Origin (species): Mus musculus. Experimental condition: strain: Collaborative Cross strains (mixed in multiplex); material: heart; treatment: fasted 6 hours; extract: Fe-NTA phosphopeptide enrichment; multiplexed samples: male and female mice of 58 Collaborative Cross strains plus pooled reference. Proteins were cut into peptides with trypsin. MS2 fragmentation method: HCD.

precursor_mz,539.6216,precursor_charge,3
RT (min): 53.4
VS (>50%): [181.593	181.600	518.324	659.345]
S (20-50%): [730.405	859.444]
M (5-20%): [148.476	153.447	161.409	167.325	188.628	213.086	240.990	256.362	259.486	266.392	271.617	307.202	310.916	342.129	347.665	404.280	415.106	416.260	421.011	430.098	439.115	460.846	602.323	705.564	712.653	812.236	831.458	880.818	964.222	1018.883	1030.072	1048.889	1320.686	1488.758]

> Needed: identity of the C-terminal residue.
It is arginine (R).

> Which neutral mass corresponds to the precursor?
Multiplying (m/z − 1.00728) by 3 gives a neutral mass of 1615.843 Da.

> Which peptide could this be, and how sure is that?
{"[TMTpro]-VNPDEVGGEALGR": 0.99}

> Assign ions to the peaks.
342.129	int. PDE
404.280	b1
416.260	y4
518.324	b2
602.323	y6
659.345	y7
730.405	b4
859.444	b5

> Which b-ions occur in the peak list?
b1, b2, b4 and b5.